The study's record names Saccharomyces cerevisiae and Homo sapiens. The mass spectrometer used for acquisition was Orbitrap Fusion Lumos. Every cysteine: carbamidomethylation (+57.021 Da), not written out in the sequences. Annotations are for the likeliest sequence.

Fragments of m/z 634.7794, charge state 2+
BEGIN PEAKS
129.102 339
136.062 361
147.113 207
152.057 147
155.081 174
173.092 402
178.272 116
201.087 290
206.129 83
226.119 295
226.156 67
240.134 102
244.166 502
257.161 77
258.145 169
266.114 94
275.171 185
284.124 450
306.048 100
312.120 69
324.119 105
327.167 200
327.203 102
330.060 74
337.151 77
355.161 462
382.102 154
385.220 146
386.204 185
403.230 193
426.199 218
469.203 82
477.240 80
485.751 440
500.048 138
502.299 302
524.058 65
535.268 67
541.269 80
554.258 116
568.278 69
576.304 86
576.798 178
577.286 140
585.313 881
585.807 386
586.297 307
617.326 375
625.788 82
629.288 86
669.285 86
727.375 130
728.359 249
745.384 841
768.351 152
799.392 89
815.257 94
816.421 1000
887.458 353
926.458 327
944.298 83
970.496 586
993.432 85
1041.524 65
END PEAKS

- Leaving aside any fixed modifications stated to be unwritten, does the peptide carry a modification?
  Yes. What should be reported: phosphorylation on T3.

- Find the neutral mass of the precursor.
  Neutral mass: 1267.544 Da; formula: (m/z − 1.00728) × 2.

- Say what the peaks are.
  147.113 [y1] | 275.171 [y2] | 403.230 [y3] | 502.299 [y4] | 617.326 [y5] | 745.384 [y6] | 816.421 [y7] | 887.458 [y8] | 201.087 [b2] | 382.102 [b3] | 129.102 [y1-H2O] | 257.161 [y2-H2O] | 258.145 [y2-NH3] | 385.220 [y3-H2O] | 386.204 [y3-NH3] | 727.375 [y6-H2O] | 728.359 [y6-NH3] | 799.392 [y7-NH3] | 970.496 [y9-H3PO4] | 485.751 [y9-H3PO4²⁺] | 284.124 [b3-H3PO4] | 355.161 [b4-H3PO4] | 426.199 [b5-H3PO4] | 554.258 [b6-H3PO4] | 669.285 [b7-H3PO4] | 768.351 [b8-H3PO4] | 173.092 [a2]

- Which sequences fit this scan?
  1. AET(+79.97)AAQDVQQK - very strong

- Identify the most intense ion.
  What appears at m/z 816.421 is y7, namely the last 7 residues (AQDVQQK), charge 1+.

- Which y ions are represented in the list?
  y1, y2, y3, y4, y5, y6, y7 and y8.

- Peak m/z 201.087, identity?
  For m/z 201.087, the assignment is b2: the first 2 residues (AE), charge 1+.

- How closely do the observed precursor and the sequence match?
  theoretical_mz=634.7796; error=-0.2 ppm.